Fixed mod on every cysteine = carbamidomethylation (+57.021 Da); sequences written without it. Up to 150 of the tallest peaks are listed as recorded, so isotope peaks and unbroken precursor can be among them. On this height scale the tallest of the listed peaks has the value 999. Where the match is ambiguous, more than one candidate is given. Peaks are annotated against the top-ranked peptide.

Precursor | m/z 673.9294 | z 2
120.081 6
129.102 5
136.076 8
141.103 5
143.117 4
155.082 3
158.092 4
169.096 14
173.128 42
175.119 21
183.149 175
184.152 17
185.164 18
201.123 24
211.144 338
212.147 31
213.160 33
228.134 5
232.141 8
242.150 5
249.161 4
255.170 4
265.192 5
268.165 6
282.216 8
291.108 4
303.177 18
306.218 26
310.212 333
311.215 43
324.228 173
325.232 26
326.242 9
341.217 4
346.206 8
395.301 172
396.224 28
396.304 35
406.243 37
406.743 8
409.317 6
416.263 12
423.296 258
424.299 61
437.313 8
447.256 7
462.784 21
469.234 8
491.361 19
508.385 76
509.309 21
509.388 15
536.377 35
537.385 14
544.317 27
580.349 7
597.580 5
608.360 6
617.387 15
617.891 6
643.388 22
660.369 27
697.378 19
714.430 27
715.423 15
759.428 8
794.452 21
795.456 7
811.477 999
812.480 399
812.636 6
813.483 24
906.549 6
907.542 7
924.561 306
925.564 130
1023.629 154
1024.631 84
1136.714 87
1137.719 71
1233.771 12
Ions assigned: y1 +R = 175.119, y2 +G = 232.141, y3 +A = 303.177, y4 +I = 416.263, y5 +Q = 544.317, y6 +V = 643.388, y7 +A = 714.430, y8 +P = 811.477, y8++ = 406.243, y9 +L = 924.561, y9++ = 462.784, y10 +V = 1023.629, y11 +L = 1136.714, y12 +P = 1233.771, y12++ = 617.387, b2 +LP = 211.144, b3 +L = 324.228, b4 +V = 423.296, b5 +L = 536.377, y1-NH3 = 158.092, y8-NH3 = 794.452, y9-NH3 = 907.542, b3-H2O = 306.218, a2 = 183.149, a4 = 395.301, a5 = 508.385, int(PA-CO) = 141.103, int(PA) = 169.096, int(LV-CO) = 185.164, int(LV) = 213.160, int(VQ) = 228.134, int(QI) = 242.150, int(PAV) = 268.165, int(PLV) = 310.212, int(LVL) = 326.242, int(VQI) = 341.217, int(PAVQ) = 396.224, int(PAVQI) = 509.309, int(PAVQIA) = 580.349, a2 iso1 = 184.152, b2 iso1 = 212.147, int(PLV) iso1 = 311.215, b3 iso1 = 325.232, a4 iso1 = 396.304, y8++ iso1 = 406.743, b4 iso1 = 424.299, a5 iso1 = 509.388, b5 iso1 = 537.385, y12++ iso1 = 617.891, y7 iso1 = 715.423, y8-NH3 iso1 = 795.456, y8 iso1 = 812.480, y8 iso2 = 813.483, y9 iso1 = 925.564, y10 iso1 = 1024.631, y11 iso1 = 1137.719
Top candidate: LPLVLPAVQIAGR (prob. 99%)
Modifications: none; Formula: C63H111N17O15; Mass error: -0.2 ppm; Cleavages seen: 12 of 12; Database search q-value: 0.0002; Source protein: Uncharacterized protein Rv2715 (Rv2715, P9WNH3); Residues: 164-176; Taxon: Mycobacterium tuberculosis; Measured neutral mass: 1345.844 Da

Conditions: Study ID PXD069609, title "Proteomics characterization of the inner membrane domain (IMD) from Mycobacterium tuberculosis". The sample analysed here came from Mycobacterium tuberculosis TBR27. Sample conditions: material: inner membrane domain fraction; medium: Middlebrook 7H9 with OADC. Proteins were digested with trypsin. Spectra were acquired on Q Exactive.